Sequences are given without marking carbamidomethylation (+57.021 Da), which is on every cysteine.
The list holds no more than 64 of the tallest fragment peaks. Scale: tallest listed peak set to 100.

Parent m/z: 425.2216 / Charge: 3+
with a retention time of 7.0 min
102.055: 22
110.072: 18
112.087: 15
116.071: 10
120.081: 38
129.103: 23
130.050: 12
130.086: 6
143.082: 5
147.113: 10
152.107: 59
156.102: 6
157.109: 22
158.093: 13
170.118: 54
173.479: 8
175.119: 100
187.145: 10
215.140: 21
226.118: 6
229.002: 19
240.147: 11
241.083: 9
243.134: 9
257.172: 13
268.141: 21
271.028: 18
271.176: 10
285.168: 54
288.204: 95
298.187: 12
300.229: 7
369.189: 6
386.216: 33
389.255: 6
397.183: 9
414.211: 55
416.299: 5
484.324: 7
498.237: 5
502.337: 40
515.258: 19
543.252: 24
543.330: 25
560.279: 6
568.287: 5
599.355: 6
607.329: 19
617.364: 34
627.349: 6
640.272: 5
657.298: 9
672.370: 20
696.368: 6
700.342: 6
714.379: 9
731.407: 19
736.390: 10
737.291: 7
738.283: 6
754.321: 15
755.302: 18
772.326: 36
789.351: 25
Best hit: RQEENDK(+86.04)LR [90%]
Modified residues: hydroxyisobutyrylation on K7
Mass error: +0.6 ppm
Bond coverage: 7 of 8
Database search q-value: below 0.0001
Organism: Mus musculus
Precursor neutral mass: 1272.643 Da
Order not fixed by the main ion series: R1-Q2
Matched peaks: 175.12 is y1; 288.20 is y2; 414.21 is b3; 285.17 is b2; 502.34 is y3; 772.33 is b6; 617.36 is y4; 386.22 is a3; 543.25 is b4; 157.11 is y1-H2O; 102.06 is imm(E); 268.14 is b2-NH3; 515.26 is a4; 731.41 is y5; 755.30 is b6-NH3; 112.09 is imm(R-NH3); 754.32 is b6-H2O; 257.17 is a2; 158.09 is y1-NH3; 271.18 is y2-NH3; 397.18 is b3-NH3; 714.38 is y5-NH3; 657.30 is b5; 484.32 is y3-H2O; 599.36 is y4-H2O; 640.27 is b5-NH3

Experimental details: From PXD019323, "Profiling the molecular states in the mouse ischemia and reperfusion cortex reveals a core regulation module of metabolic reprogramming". Biological source: Mus musculus. The study examines how lactate accumulating during the ischemia stage of ischemic stroke affects brain injury through protein lysine lactylation. Label-free proteome and lactylproteome profiling compared mouse ischemic cortex from sham mice, mice after 6 h ischemia, and mice after 1.5 h ischemia plus 24 h reperfusion, with three replicates per group. enzyme=trypsin. Precursors were fragmented using HCD; instrument: Q Exactive Plus.